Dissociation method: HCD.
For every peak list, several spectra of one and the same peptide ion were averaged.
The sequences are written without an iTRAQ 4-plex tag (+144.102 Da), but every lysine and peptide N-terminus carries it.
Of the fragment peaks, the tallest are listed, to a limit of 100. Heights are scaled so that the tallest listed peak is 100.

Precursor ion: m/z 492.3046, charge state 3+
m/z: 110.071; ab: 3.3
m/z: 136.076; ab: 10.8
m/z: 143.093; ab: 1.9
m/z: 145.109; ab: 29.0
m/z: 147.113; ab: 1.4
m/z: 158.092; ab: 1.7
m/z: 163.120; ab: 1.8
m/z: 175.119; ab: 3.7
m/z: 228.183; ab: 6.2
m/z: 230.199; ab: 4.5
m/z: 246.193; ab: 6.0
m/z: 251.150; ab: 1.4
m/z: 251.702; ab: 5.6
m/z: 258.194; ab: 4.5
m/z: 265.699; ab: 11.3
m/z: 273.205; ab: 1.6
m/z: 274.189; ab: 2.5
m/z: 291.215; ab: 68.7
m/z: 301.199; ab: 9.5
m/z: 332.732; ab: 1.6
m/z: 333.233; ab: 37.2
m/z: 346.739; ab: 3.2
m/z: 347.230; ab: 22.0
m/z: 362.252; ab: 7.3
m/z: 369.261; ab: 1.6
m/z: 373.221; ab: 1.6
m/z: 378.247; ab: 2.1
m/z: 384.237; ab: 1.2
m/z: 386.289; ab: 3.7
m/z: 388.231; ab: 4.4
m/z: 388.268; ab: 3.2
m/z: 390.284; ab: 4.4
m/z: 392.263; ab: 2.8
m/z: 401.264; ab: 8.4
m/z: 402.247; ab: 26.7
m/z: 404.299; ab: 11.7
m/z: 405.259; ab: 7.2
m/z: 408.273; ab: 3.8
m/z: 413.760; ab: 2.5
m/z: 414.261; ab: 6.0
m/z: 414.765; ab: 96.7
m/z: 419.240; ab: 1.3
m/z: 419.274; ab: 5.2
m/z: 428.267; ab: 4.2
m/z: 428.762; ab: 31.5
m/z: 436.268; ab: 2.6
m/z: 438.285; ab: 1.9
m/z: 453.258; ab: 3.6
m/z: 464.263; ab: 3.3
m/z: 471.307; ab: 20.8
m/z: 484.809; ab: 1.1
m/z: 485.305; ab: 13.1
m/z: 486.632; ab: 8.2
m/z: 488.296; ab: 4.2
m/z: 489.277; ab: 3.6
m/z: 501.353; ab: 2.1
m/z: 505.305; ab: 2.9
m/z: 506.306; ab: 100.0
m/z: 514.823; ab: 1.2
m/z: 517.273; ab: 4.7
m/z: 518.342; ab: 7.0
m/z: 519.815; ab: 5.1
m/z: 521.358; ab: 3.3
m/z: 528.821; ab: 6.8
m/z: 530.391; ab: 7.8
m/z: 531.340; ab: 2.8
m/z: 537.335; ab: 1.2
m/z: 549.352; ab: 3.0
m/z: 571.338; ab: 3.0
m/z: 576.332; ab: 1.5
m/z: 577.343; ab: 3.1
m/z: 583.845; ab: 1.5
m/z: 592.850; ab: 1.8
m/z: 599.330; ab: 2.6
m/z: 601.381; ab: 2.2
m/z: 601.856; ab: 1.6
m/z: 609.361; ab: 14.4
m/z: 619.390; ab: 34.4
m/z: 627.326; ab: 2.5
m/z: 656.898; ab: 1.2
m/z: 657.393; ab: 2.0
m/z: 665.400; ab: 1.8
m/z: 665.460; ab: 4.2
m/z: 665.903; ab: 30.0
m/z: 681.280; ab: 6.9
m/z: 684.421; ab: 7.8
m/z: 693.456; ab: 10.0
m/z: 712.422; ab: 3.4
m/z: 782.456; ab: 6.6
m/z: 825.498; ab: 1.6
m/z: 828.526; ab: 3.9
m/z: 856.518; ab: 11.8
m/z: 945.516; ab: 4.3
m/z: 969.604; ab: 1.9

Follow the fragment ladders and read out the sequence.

Precursor (3+) at m/z 492.3046: neutral mass 1473.892 Da.

y ions read from the C-terminal end; the starting point is water plus a proton (19.018):
y1 291.215: +272.197 = K(+144.10)
y2 419.274: +128.059 = Q
y3 506.306: +87.032 = S
y4 619.390: +113.084 = L/I
y5 782.456: +163.066 = Y
y6 945.516: +163.060 = Y
Whole peptide (MH+) minus the last y ion: 529.38 = tentatively K(+144.10) + L/I, after taking off the terminal +144.10, order unknown

The b ions, taken from the N-terminus, build up from a proton (1.007):
b1 258.194: +257.187 = L/I with the terminal +144.10
b2 530.391: +272.197 = K(+144.10)
b3 693.456: +163.065 = Y
b4 856.518: +163.062 = Y
b5 969.604: +113.086 = L/I
Step from the last b ion to MH+ less water: 487.28 = an unassigned stretch

So the match is LKYYISQK, and its mass works out to 1473.892 Da. The steps do not tell L from I, so the letters chosen there are not shown by the ladders.

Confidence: confident
Labelled peaks: Imm-Y (136.076); tag ion (145.109); a1+ (230.199); b1+ (258.194); b2++ (265.699); y1-H2O+ (273.205); y1-NH3+ (274.189); y1+ (291.215); b3++ (347.230); y2-H2O+ (401.264); y2-NH3+ (402.247); int KY-CO (408.273); y2+ (419.274); b4++ (428.762); int KY (436.268); b5++ (485.305); precursor-NH3+++ (486.632); y3-H2O+ (488.296); y3-NH3+ (489.277); y3+ (506.306); b6-H2O++ (519.815); b6++ (528.821); b2+ (530.391); b7-H2O++ (583.845); b7++ (592.850); int KYY (599.330); y4-H2O+ (601.381); y7++ (609.361); y4+ (619.390); a3+ (665.460); b3+ (693.456); int KYYI (712.422); y5+ (782.456); a4+ (828.526); b4+ (856.518); y6+ (945.516); b5+ (969.604)